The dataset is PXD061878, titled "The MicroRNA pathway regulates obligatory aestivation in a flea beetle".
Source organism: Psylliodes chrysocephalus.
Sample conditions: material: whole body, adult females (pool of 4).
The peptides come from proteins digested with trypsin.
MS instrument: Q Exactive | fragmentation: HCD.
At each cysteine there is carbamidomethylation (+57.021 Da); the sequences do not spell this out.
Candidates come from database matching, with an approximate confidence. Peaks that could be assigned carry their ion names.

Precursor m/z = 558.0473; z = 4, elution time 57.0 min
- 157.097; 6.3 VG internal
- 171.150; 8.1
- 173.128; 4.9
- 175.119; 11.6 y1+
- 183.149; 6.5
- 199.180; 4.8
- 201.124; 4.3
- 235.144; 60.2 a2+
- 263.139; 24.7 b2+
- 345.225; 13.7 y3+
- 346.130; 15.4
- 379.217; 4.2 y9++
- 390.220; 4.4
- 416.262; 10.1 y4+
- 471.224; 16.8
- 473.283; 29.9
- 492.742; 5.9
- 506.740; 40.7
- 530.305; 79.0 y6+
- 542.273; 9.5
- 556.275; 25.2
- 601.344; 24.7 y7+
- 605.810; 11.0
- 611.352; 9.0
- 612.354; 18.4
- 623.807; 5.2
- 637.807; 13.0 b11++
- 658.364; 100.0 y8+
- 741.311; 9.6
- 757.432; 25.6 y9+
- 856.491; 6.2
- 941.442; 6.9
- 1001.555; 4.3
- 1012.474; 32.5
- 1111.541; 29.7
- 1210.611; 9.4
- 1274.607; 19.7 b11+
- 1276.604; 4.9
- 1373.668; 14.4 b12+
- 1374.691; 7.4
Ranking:
1. VYPIVDHTYDAVVVGAGGAGLR, high
Elemental formula: C101H157N27O30 | Calculated mass: 2228.1590 Da | Matched intensity: 55% | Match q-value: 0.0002 | Protein: Succinate dehydrogenase [ubiquinone] flavoprotein subunit, mitochondrial (PSYICH_LOCUS6849, A0A9P0CTY8) | Location: 52-73